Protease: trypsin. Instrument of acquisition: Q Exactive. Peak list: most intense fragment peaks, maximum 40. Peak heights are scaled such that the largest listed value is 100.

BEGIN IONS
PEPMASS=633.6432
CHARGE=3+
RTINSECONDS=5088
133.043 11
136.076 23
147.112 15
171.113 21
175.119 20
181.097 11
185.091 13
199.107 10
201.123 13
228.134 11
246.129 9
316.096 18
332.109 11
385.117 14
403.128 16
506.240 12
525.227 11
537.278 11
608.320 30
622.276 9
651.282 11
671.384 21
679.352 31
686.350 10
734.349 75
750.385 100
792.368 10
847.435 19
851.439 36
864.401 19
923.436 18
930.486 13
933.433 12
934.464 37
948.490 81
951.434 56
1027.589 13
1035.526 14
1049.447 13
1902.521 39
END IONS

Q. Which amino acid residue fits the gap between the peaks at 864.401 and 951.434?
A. Taking the difference yields 87.033, in agreement with serine (S), residue mass 87.032.

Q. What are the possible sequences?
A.
#1 MRNGYELSPTAAANFTR [near certain]

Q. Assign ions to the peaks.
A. 175.12 y1+ +R; 537.28 y4+ +NFT; 608.32 y5+ +A; 679.35 y6+ +A; 750.39 y7+ +A; 851.44 y8+ +T; 948.49 y9+ +P; 1035.53 y10+ +S; 622.28 b5+; 864.40 b7+ +EL; 951.43 b8+ +S; 930.49 y9-H2O+; 933.43 b8-H2O+; 923.44 a8+; 171.11 int PT-CO; 181.10 int PT-H2O; 185.09 int SP; 199.11 int PT; 201.12 int LS; 136.08 immonium Y

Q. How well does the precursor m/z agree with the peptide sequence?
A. Compared with the calculated m/z (633.6441), the error amounts to -1.4 ppm.